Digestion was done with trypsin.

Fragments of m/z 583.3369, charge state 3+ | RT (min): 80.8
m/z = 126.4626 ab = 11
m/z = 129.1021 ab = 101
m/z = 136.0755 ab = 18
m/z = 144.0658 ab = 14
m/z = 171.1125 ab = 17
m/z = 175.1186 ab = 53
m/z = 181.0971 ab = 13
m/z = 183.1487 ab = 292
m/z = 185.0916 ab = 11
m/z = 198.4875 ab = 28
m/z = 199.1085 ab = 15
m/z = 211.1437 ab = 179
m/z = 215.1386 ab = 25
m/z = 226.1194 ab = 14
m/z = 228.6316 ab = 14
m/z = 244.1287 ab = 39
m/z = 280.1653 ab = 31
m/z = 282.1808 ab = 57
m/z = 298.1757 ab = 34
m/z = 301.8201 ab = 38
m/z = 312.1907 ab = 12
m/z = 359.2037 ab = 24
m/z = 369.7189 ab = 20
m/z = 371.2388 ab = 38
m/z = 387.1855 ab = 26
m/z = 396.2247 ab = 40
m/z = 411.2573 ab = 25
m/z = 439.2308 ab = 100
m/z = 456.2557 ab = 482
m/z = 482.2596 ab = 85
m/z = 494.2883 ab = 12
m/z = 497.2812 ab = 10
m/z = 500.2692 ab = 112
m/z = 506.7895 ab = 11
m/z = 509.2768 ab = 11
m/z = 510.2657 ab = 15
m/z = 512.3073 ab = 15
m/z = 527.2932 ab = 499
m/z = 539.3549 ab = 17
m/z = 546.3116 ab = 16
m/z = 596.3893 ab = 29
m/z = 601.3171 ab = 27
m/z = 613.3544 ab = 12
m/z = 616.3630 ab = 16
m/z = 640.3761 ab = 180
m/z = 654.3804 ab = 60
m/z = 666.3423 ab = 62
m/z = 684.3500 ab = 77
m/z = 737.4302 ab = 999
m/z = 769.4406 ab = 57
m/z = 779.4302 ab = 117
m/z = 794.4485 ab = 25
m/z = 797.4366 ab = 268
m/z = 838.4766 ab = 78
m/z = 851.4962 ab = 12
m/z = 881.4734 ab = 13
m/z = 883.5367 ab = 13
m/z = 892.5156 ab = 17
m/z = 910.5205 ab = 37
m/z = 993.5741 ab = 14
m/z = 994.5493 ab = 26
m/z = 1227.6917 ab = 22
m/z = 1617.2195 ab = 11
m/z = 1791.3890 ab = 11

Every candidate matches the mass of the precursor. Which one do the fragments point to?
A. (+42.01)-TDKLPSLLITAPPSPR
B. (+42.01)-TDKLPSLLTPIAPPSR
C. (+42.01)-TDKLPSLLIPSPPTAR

Option: B; peptide: (+42.01)-TDKLPSLLTPIAPPSR.

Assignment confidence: 0.99
Fragment annotation: 175.1186 = y1 | 359.2037 = y3 | 456.2557 = y4 | 228.6316 = y4^2+ | 527.2932 = y5 | 640.3761 = y6 | 737.4302 = y7 | 838.4766 = y8 | 144.0658 = b1 | 387.1855 = b3 | 500.2692 = b4 | 684.3500 = b6 | 797.4366 = b7 | 910.5205 = b8 | 439.2308 = y4-NH3 | 509.2768 = y5-H2O | 510.2657 = y5-NH3 | 794.4485 = y15-NH3^2+ | 185.0916 = b3-H2O^2+ | 482.2596 = b4-H2O | 666.3423 = b6-H2O | 779.4302 = b7-H2O | 892.5156 = b8-H2O | 994.5493 = b9-NH3 | 497.2812 = b9-H2O^2+ | 769.4406 = a7 | 171.1125 = int TP-CO | 181.0971 = int TP-H2O | 183.1487 = int LP-CO | 199.1085 = int TP | 211.1437 = int LP | 215.1386 = int LT | 244.1287 = int DK | 280.1653 = int LPS-H2O | 282.1808 = int PIA | 298.1757 = int LPS | 312.1907 = int LTP | 411.2573 = int LPSL | 512.3073 = int PSLLT